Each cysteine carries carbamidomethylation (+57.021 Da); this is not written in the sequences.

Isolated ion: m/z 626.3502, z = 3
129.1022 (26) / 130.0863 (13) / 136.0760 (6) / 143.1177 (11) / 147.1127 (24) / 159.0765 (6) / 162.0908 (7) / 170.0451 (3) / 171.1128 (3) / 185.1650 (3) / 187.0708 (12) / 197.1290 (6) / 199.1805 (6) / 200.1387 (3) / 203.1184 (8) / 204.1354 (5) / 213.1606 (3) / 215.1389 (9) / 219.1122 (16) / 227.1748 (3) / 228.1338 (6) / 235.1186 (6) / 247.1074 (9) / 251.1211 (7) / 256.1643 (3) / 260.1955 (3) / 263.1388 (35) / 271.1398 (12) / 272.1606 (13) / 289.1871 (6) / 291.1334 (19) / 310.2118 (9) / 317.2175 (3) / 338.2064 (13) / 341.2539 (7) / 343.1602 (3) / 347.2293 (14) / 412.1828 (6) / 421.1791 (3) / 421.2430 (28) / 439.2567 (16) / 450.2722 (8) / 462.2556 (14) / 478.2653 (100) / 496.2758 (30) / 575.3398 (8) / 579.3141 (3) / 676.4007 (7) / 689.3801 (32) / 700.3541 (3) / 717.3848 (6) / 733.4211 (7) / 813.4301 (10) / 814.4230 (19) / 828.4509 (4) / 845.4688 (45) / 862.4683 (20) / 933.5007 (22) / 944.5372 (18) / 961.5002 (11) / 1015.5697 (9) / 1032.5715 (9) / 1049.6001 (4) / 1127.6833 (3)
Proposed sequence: KVLTSFGEAVK(+27.99)NLDSIK
Chance of being right: 0.90
Mods: formylation on K11
Calculated mass: 1876.0306 Da
Share of listed intensity explained: 37%
Cleavages seen: 12 of 16
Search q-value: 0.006
Fragment assignments: y1-H2O at 129.1022 | y1-NH3 at 130.0863 | y1 at 147.1127 | b5-H2O++ at 256.1643 | y2 at 260.1955 | b3 at 341.2539 | int. NLD at 343.1602 | y3 at 347.2293 | y4 at 462.2556 | y5 at 575.3398 | b6 at 676.4007 | y6 at 689.3801 | b7 at 733.4211 | y7-NH3 at 828.4509 | y7 at 845.4688 | b8 at 862.4683 | b9 at 933.5007 | y8 at 944.5372 | y9 at 1015.5697 | b10 at 1032.5715

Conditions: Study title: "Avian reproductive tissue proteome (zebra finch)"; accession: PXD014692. The sample originates from Taeniopygia guttata. The sample: run type: fraction series; extract: RIPA buffer protein extract, SDS-PAGE in-gel tryptic digest. Digest: trypsin. Spectra were recorded on Q Exactive using HCD fragmentation.